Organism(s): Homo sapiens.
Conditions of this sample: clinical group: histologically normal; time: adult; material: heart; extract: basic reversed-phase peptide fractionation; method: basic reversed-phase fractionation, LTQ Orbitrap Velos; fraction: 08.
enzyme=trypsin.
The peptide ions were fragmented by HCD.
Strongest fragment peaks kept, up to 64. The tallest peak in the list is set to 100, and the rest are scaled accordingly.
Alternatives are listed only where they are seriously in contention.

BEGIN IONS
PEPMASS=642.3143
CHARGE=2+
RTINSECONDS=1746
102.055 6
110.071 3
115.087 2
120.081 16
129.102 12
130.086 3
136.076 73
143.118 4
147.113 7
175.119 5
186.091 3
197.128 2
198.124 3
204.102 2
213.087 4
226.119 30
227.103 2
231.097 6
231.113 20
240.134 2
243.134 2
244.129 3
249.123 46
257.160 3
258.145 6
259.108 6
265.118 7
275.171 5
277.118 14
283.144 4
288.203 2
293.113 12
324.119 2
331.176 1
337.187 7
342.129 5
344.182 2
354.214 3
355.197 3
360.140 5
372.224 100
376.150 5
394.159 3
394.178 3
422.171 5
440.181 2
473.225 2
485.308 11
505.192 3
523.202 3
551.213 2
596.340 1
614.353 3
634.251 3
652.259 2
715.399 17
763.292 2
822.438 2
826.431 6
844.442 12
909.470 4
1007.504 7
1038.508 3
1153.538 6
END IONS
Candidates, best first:
- EFYETEIPQK 99%
PTMs: none; Monoisotopic mass: 1282.6081 Da; Explained intensity: 84%; Order not fixed by the main ion series: E1-F2
Assignments:
  102.055 a1
  120.081 imm. F
  129.102 y1-H2O
  130.086 y1-NH3
  136.076 imm. Y
  147.113 y1
  198.124 PQ-CO internal
  213.087 ET-H2O internal
  226.119 PQ internal
  231.097 ET internal
  243.134 EI internal
  249.123 a2
  257.160 y2-H2O
  258.145 y2-NH3
  259.108 b2-H2O
  265.118 YE-CO internal
  275.171 y2
  277.118 b2
  293.113 YE internal
  342.129 ETE-H2O internal
  344.182 TEI internal
  354.214 y3-H2O
  355.197 y3-NH3
  360.140 ETE internal
  372.224 y3
  376.150 YET-H2O internal
  394.159 YET internal
  422.171 b3-H2O
  440.181 b3
  473.225 ETEI internal
  485.308 y4
  523.202 YETE internal
  551.213 b4-H2O
  596.340 y5-H2O
  614.353 y5
  652.259 b5-H2O
  715.399 y6
  826.431 y7-H2O
  844.442 y7
  1007.504 y8